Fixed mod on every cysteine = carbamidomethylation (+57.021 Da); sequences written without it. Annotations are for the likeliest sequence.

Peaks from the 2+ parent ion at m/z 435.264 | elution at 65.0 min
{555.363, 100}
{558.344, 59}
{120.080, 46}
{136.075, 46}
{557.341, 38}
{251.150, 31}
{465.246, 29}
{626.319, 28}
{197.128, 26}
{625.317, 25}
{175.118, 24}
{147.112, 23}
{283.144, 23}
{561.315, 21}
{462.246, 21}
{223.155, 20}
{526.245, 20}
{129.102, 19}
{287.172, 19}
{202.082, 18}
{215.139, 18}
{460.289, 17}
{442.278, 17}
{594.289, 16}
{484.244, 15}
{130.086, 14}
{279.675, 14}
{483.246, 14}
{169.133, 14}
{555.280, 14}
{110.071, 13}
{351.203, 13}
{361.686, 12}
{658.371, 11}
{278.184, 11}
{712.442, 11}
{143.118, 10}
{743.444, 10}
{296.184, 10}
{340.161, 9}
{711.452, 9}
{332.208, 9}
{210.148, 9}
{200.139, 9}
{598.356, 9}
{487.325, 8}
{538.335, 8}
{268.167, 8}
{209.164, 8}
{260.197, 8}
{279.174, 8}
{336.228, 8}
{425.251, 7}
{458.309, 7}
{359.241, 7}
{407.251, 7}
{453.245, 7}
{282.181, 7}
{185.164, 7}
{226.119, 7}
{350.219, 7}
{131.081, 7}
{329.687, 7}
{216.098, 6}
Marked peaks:
175.118: y1 +R
442.278: y4 +PGL
555.363: y5 +I
278.184: y5^2
711.452: y7 +GV
216.098: b3 +SAG
425.251: y4-17
538.335: y5-17
131.081: a2
Rank 1: SAGVIPGLR
Confidence in the match: high
Calculated mass: 868.5131 Da | Share of listed intensity explained: 18% | Cleavages seen: 5 of 8 | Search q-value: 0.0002 | Protein: Possible molybdopterin biosynthesis protein MoeW (moeW, P95234) | Protein positions: 302-310 | Taxon: Mycobacterium tuberculosis | Measured neutral mass: 868.513 Da | Order not shown by the fragments: S1-A2, P6-L8
Apparently also in the isolation window: HLVDEPQNLIK (3+, m/z 435.91): y1 147.112, b2 251.150, y2 260.197, b3 350.219, b4 465.246, y4 487.325, b5 594.289

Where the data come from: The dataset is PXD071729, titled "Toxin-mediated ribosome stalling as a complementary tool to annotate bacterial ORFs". Taxon: Mycobacterium tuberculosis H37Rv. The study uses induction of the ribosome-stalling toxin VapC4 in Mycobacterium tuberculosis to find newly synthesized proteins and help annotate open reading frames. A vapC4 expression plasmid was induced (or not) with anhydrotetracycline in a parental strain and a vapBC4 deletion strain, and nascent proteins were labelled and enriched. Cleaved with trypsin. Instrument for these spectra: Orbitrap Eclipse.